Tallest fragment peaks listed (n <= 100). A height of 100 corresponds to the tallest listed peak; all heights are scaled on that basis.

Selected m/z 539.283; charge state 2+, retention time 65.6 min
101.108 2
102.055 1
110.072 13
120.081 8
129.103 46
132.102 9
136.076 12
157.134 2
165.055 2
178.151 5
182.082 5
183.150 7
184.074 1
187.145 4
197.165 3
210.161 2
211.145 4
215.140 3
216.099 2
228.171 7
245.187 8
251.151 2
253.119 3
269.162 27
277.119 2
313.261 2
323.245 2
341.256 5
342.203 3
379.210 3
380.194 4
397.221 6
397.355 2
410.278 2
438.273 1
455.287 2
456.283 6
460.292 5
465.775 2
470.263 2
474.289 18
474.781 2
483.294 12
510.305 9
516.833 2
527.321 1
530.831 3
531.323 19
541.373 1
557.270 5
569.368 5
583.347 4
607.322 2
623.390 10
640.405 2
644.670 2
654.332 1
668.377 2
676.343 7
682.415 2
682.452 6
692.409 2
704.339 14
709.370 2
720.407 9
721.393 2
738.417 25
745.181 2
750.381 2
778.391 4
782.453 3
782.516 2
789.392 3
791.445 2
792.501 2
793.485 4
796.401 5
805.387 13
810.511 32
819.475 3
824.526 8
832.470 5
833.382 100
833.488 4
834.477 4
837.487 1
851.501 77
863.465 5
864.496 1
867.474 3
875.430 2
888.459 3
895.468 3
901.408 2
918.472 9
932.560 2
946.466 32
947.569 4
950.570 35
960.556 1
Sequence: AEREAFELL, good, 90%
Modified residues: none | Formula: C48H76N12O16 | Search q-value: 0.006 | Precursor neutral mass: 1076.551 Da | Order not shown by the fragments: A1-A5
Fragment matches:
132.102	y1
245.187	y2
557.270	b5
704.339	b6
833.382	b7
946.466	b8
676.343	a6
805.387	a7
918.472	a8
102.055	immonium E
120.081	immonium F
Likely interfering peptide: KVLDILQHI [z=2] - b2 228.171, y2 269.162, b3 341.256, y3 397.221, b4 456.283, y4 510.305, b5 569.368, y5 623.390, b6 682.452, y6 738.417, b7 810.511, y7 851.501, b8 947.569, y8 950.570

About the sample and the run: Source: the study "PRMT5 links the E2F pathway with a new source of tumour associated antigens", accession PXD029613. organism=Homo sapiens. Experimental condition: strain: HCT116; material: colon cancer cells. Note that the peptides were measured with no protease digestion. Mass spectrometer used: Orbitrap Fusion Lumos.